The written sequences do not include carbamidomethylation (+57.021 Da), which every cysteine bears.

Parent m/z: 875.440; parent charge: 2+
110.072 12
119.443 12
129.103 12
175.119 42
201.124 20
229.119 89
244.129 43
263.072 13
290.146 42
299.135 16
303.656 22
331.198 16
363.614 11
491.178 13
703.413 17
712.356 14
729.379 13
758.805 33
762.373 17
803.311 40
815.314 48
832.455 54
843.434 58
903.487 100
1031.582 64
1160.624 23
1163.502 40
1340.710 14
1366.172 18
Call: VEVDM[+15.9949]EKAESLQVTR, 99%
Elemental formula: C72H124N20O28S
Calculated monoisotopic mass: 1748.8615 Da
Share of listed intensity explained: 48%
Species: Homo sapiens
Precursor neutral mass: 1748.865 Da
Order taken from the database: V1-E2, V3-M5, S10-T14
Fragment matches: y1 (175.119) | y6 (703.413) | y7 (832.455) | y8 (903.487) | y9 (1031.582) | y10 (1160.624) | b2 (229.119) | a2 (201.124) | int. DM[+15.9949] (263.072) | int. EVDM[+15.9949] (491.178)

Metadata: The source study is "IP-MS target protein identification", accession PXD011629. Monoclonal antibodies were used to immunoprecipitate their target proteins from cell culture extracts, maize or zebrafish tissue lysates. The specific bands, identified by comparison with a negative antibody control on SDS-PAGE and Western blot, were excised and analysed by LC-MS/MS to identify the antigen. Sample conditions: material: SDS-PAGE gel band of immunoprecipitate; treatment: immunoprecipitation with monoclonal antibody; extract: antibody pull-down, in-gel digest. Digestion of the proteins employed trypsin. Method used for fragmentation: HCD.